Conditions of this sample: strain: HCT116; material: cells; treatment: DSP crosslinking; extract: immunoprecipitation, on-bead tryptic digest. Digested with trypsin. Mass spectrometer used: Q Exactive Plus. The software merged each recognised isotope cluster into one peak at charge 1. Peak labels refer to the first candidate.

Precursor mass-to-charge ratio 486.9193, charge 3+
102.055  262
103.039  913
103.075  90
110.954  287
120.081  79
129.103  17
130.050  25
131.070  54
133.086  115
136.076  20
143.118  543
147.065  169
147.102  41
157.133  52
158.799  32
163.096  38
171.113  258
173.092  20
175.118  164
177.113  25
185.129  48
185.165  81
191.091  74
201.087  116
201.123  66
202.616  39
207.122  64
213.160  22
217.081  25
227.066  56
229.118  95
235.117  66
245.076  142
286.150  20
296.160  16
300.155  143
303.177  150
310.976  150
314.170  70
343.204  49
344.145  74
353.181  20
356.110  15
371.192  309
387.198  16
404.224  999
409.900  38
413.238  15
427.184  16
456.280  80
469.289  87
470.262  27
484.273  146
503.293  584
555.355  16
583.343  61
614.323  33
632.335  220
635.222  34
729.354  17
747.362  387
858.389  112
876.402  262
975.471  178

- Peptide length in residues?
  13 amino acid residues.

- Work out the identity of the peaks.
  {"immonium E": 102.055, "a_2": 143.118, "int. AI-CO": 157.133, "b_2": 171.113, "int. EA-CO": 173.092, "y_1": 175.118, "int. AI": 185.129, "int. IV-CO": 185.165, "int. EA": 201.087, "int. VT": 201.123, "y_3++": 202.616, "int. IV": 213.160, "int. ED-CO": 217.081, "int. ED-H2O": 227.066, "int. VE": 229.118, "int. ED": 245.076, "y_2-NH3": 286.150, "int. LEA-H2O": 296.160, "b_3": 300.155, "y_2": 303.177, "int. LEA": 314.170, "int. VED": 344.145, "b_4-H2O": 353.181, "b_4": 371.192, "y_3-NH3": 387.198, "y_3": 404.224, "int. EAIV": 413.238, "a_5": 456.280, "b_5": 484.273, "y_4": 503.293, "b_6": 583.343, "y_5-H2O": 614.323, "y_5": 632.335, "y_6-H2O": 729.354, "y_6": 747.362, "y_7-H2O": 858.389, "y_7": 876.402, "y_8": 975.471}

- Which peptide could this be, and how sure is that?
  GLEAIVEDEVTQR (very strong, 99%)

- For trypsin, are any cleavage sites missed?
  None were missed.

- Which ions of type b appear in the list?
  b2, b3, b4, b5 and b6.